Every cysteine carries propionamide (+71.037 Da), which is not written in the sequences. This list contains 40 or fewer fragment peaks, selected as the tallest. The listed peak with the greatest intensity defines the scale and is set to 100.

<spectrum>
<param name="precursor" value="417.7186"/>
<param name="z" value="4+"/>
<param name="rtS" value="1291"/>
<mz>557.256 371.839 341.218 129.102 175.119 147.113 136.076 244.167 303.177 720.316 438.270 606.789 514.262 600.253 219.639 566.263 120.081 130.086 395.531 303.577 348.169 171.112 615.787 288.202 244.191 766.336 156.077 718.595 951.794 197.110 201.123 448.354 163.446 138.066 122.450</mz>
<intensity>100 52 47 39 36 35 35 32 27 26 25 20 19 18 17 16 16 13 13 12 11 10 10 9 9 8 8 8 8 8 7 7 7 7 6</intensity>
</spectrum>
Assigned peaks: {"y1-H2O": 129.102, "y1-NH3": 130.086, "y1": 147.113, "y3²⁺": 171.112, "a2": 201.123, "y4²⁺": 219.639, "y2": 244.167, "y3": 341.218, "b3-H2O": 348.169, "y4": 438.270, "int. DIRE": 514.262, "b9-H2O²⁺": 557.256, "b9²⁺": 566.263, "b5-H2O": 600.253, "b10-H2O²⁺": 606.789}
Call: EVHHDIREDVPPPK
Estimated confidence: 90%
Not ruled out: none found
Mods: none; Formula: C73H114N22O23; Precursor mass error: +1.5 ppm; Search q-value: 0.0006; Source protein: Coxsackievirus and adenovirus receptor homolog (CXADR, Q8WMV3); Residues: 272-285; Organism: Bos taurus

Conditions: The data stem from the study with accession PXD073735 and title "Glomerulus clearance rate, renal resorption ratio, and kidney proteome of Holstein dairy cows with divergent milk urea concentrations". The biological source of the sample is Bos taurus. Sample conditions: strain: German Holstein; material: kidney cortex and medulla; medium: total mixed ration, 15% crude protein. The protease here was trypsin. The experiment used Q Exactive HF as its mass spectrometer.